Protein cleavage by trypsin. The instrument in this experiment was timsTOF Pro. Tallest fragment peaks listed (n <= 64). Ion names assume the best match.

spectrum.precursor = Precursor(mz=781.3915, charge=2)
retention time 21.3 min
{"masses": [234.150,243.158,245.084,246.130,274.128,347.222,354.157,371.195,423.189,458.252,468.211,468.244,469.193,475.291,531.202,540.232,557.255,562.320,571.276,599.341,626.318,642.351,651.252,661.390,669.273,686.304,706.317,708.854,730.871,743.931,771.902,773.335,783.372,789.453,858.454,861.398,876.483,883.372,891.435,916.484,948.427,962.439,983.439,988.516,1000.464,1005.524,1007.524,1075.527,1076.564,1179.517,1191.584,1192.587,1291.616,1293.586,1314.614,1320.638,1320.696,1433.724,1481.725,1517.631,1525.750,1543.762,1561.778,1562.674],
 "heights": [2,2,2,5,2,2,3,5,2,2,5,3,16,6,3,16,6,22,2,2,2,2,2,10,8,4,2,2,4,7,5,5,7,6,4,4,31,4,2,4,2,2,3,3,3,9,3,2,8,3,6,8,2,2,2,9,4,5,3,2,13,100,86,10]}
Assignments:
- y2, 234.15
- y4, 475.29
- y5, 562.32
- y6, 661.39
- y7, 789.45
- y8, 876.48
- y9, 1005.52
- y10, 1076.56
- y11, 1191.58
- y12, 1320.64
- y13, 1433.72
- b3, 371.20
- b5, 557.26
- b6, 686.30
- b7, 773.34
- b9, 1000.46
- y13-NH3++, 708.85
- b4-H2O, 468.21
- b4-NH3, 469.19
- b5-NH3, 540.23
- b6-NH3, 669.27
- b8-H2O, 883.37
- b9-NH3, 983.44
- parent, 1561.78
- y11 M+1, 1192.59
Putative peptide: QLEDAESQVSQLSK (99%)
Mods: none
Monoisotopic mass: 1560.7631 Da
Mass error: +3.4 ppm
Bonds covered: 11 of 13
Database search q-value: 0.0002
Residues whose order the peaks leave open: Q11-L12, S13-K14